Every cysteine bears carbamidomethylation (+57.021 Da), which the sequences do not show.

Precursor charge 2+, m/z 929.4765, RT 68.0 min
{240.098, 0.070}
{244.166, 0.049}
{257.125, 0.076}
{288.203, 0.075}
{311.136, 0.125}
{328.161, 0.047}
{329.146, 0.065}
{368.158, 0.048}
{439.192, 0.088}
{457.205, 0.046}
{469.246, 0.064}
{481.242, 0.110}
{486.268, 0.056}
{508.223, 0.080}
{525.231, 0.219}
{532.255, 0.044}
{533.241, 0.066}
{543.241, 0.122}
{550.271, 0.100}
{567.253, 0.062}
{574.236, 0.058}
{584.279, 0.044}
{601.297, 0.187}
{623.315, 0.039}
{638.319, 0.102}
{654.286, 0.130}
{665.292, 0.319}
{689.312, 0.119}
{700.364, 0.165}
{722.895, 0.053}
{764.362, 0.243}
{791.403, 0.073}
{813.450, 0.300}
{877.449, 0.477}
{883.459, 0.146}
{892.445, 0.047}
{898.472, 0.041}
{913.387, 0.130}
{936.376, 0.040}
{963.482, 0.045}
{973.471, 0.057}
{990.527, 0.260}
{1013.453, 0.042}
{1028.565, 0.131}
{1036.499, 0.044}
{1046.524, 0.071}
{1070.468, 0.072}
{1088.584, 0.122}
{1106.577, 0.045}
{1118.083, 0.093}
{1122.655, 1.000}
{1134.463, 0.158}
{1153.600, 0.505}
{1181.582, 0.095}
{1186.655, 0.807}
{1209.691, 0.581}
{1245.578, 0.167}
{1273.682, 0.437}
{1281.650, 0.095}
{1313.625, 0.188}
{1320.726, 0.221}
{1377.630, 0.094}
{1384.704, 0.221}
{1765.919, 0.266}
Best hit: EAQQQSPVILVDQQM[Oxidation]K 99%
PTMs: oxidation on M15
Chemical formula: C78H132N22O28S
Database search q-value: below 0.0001
From protein: NADH:ubiquinone reductase (non-electrogenic) (BN1205_039320, A0A0F7UUH3)
Protein positions: 395-410
Annotated peaks: y10-CH4SO = 1122.655; y10 = 1186.655; y11-CH4SO = 1209.691; y7 = 877.449; y11 = 1273.682; y5 = 665.292; y7-CH4SO = 813.450; y8 = 990.527; y6 = 764.362; y12-NH3 = 1384.704; y5-CH4SO = 601.297; y6-CH4SO = 700.364; b6-H2O = 654.286; b3-H2O = 311.136; y4 = 550.271; b4-H2O = 439.192; y4-NH3 = 533.241; b3 = 329.146; b5-H2O = 567.253; y4-CH4SO = 486.268; AQQ internal = 328.161; b4 = 457.205; b9-H2O = 963.482; y4-H2O = 532.255

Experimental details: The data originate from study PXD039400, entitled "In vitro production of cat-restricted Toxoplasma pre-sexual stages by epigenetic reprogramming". Organisms in this study: Homo sapiens and Toxoplasma gondii RH. Infected human fibroblasts were lysed in cell lysis buffer. Proteins were stacked on a NuPAGE gel and digested in-gel with trypsin. NanoLC-MS/MS used a 200 cm µPAC column, a 360-min gradient and a Q Exactive HF. The sample: strain: RH AP2XII-1 mAID / AP2XI-2 mAID; material: infected human foreskin fibroblast cells; genotype: AP2XII-1 and AP2XI-2 conditional double knockdown (auxin-inducible degron); treatment: indole-3-acetic acid (AP2 depletion); time: 48 h; medium: DMEM with 10% fetal bovine serum. Cleaved with trypsin. Mass spectrometer: Q Exactive HF.